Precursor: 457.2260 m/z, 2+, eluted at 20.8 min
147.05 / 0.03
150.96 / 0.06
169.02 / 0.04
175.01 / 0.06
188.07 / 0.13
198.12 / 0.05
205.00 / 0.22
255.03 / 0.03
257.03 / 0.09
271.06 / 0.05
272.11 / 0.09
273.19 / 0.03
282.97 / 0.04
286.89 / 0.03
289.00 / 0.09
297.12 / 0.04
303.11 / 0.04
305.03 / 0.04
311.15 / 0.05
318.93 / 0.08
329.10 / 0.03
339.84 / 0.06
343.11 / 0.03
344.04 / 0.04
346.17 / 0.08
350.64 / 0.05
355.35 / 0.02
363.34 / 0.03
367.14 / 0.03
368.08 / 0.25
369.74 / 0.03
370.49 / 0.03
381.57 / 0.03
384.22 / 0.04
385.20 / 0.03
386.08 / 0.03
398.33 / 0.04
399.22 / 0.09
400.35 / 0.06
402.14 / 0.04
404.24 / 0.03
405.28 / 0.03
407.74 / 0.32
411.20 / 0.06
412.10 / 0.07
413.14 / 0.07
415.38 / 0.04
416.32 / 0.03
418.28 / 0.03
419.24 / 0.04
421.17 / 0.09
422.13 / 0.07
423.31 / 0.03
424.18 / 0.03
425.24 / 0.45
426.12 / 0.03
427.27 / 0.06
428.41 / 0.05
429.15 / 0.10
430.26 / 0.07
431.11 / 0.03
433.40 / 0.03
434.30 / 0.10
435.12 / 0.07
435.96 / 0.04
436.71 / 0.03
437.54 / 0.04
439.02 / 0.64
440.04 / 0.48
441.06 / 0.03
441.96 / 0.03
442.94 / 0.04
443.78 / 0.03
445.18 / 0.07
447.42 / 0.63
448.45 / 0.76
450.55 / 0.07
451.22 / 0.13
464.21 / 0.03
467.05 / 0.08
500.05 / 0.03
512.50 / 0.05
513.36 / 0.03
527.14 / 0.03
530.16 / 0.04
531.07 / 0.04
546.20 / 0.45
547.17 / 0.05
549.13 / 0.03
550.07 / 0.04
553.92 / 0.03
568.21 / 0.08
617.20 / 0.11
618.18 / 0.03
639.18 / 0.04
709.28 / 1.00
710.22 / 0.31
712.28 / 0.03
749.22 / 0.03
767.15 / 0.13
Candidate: GM[Oxidation]YVTAQK - 99%
Mods: oxidation on M2 | Formula: C39H64N10O13S | Explained intensity: 38% | Cleavages seen: 6 of 7 | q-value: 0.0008 | Protein match: Glutamate/gamma-aminobutyrate antiporter (gadC, P58229) | Protein positions: 315-322 | Organism: Escherichia coli | Residues whose order the peaks leave open: G1-M2
Peak assignments:
* 147.05 = y1
* 205.00 = b2
* 257.03 = y2-18
* 329.10 = y3-17
* 346.17 = y3
* 368.08 = b3
* 429.15 = y4-18 or y7^2
* 448.45 = precursor-18^2
* 467.05 = b4
* 546.20 = y5
* 547.17 = y5 M+1
* 568.21 = b5
* 639.18 = b6
* 709.28 = y6
* 710.22 = y6 M+1
* 749.22 = b7-18
* 767.15 = b7

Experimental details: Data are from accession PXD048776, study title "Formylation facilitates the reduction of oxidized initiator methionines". Organism(s): Escherichia coli. Conditions of this sample: method: C18 nanoLC, Orbitrap Fusion Lumos, positive mode, DDA CID. The proteins had been digested by trypsin. Which fragmentation method? CID. MS2 resolution: low (0.5 m/z tolerance).